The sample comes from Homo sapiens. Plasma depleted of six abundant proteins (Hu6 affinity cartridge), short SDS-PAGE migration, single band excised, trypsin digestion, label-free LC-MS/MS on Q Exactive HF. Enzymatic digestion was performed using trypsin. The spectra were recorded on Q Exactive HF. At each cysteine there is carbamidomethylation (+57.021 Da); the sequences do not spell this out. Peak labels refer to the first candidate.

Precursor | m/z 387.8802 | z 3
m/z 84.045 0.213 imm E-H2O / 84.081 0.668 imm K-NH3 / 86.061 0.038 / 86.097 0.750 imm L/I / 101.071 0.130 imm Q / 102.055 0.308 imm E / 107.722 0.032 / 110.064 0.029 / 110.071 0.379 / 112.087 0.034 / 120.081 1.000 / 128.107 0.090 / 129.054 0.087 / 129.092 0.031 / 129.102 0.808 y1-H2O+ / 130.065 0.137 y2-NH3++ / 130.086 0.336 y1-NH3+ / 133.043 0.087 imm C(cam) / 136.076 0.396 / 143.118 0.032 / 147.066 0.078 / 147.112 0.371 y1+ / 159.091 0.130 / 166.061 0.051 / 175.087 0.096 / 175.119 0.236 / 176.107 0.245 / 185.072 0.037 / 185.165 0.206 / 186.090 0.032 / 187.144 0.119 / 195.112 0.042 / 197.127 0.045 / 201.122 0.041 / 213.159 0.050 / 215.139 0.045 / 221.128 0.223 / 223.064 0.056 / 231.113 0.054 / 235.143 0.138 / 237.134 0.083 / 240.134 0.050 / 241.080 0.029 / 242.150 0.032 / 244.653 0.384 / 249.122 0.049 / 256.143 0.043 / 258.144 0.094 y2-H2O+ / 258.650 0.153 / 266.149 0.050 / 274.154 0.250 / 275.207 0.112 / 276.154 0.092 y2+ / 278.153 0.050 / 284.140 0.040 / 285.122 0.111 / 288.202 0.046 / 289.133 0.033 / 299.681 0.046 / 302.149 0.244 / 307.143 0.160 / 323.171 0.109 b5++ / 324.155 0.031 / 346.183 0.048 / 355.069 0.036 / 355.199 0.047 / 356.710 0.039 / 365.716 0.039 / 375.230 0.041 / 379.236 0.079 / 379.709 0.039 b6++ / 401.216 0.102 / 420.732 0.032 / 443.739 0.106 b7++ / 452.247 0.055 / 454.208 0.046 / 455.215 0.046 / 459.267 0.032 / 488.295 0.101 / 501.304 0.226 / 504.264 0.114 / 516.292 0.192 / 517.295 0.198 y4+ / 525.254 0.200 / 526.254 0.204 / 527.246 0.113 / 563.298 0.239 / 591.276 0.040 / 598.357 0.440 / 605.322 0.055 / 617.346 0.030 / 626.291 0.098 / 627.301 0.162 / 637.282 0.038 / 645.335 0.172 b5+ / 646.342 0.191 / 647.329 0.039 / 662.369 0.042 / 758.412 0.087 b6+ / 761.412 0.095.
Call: KLKDCLQEK (prob. 0.85)
PTMs: only the fixed ones | Error: -3.1 ppm | Share of listed intensity explained: 34% | Source protein: Leucine-rich repeat and coiled-coil domain-containing protein 1 (LRRCC1, Q9C099) | Residues: 828-836 | Protein's organism: Homo sapiens | Stretches of unproven order: K1-C5